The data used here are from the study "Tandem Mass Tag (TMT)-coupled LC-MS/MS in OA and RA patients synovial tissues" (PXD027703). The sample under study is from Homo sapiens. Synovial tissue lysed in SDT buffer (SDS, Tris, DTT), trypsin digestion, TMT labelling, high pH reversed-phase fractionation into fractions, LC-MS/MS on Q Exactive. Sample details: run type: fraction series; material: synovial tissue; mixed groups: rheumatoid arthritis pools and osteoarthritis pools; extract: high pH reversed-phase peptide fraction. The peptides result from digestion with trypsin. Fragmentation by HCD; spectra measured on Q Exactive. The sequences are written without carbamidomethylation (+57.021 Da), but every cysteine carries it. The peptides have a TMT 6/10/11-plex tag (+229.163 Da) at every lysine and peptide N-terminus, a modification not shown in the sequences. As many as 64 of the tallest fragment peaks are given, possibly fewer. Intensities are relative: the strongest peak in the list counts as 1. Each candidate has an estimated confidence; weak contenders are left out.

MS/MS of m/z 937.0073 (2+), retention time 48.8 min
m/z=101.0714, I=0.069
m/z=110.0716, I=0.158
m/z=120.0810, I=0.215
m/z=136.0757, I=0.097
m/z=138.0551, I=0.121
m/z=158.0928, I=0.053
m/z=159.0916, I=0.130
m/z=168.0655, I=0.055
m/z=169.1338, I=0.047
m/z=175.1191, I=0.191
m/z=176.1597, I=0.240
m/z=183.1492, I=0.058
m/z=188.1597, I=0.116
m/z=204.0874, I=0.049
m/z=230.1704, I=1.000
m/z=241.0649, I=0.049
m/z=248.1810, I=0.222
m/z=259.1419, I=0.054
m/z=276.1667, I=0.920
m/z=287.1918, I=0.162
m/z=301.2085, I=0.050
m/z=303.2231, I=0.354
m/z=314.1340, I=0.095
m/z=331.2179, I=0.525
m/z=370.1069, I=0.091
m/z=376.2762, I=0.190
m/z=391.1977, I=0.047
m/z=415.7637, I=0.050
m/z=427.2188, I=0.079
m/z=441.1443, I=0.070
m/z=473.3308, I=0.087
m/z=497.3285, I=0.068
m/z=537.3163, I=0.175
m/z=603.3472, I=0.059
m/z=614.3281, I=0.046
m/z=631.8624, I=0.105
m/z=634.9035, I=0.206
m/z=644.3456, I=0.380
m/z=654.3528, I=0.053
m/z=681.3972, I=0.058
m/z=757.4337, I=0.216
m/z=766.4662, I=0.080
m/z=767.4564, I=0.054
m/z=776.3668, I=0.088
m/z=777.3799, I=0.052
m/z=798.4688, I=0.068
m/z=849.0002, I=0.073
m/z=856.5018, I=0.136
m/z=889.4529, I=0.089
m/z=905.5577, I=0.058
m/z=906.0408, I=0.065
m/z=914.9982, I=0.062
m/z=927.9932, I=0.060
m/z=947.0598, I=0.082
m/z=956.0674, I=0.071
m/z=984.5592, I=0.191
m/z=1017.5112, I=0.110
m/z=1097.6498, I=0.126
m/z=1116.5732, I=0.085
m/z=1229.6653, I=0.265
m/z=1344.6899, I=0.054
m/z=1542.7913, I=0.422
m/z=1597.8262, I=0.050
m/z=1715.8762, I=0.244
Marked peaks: 230.1704 (cleaved tag); 276.1667 (y(2)); 331.2179 (b(1)); 1542.7913 (y(13)); 644.3456 (b(4)); 303.2231 (a(1)); 1229.6653 (y(10)); 757.4337 (b(5)); 984.5592 (b(7)); 175.1191 (y(1)); 856.5018 (b(6)); 159.0916 (imm. W); 1097.6498 (b(8)); 1017.5112 (y(8)); 314.1340 (int PTD); 889.4529 (y(7)); 776.3668 (y(6)); 1116.5732 (y(9)); 427.2188 (int PTDL); 101.0714 (imm. Q); 927.9932 (parent-H2O^2); 259.1419 (y(2)-NH3); 1344.6899 (y(11)); 158.0928 (y(1)-NH3); 391.1977 (y(3))
Hits:
#1 TPTDLVQLWQADTR (prob. 99%)
Elemental formula: C80[13C]4H134N21[15N]O26
Mass error: +3.0 ppm
Intensity explained: 60%
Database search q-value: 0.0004
Protein match: Ankyrin repeat domain-containing protein 2 (ANKRD2, Q9GZV1)
Location: 315-328